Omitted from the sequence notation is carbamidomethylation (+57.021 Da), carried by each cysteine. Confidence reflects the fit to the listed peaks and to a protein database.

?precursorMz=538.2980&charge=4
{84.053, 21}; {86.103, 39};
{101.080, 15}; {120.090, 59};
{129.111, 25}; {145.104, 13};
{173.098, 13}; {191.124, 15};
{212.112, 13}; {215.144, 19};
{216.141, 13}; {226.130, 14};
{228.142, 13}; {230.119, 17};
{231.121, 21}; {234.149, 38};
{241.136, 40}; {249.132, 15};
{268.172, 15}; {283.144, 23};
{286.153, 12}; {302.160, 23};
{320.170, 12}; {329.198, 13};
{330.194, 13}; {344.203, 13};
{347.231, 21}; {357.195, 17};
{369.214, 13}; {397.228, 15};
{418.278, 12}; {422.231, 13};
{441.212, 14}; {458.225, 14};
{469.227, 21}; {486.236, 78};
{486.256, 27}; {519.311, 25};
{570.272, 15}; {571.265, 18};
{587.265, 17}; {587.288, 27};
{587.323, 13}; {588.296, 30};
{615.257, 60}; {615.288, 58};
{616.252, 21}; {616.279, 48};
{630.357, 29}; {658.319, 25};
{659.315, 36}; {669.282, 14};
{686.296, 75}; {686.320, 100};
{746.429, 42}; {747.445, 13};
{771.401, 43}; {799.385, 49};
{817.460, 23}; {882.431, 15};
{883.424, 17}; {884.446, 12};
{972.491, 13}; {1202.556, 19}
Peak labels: 234.149 = y2, 347.231 = y3, 519.311 = y5, 286.153 = b2, 357.195 = b3, 486.236 = b4, 615.288 = b5, 686.320 = b6, 799.385 = b7, 630.357 = y6-H2O, 669.282 = b6-NH3, 329.198 = a3, 658.319 = a6, 771.401 = a7
Best candidate: REAEEAISAFTLAIETALSK
Probability correct: 90%
Molecular formula: C94H156N24O33; Cleavages seen: 9 of 19; From protein: DNA-binding protein HU (B0X41_02580, A0AB36KCY4); Protein's organism: Helicobacter pylori; Measured neutral mass: 2149.163 Da

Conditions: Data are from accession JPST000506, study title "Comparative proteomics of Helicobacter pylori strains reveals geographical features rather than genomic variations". Conditions of this sample: organism: Helicobacter pylori. Enzyme: trypsin.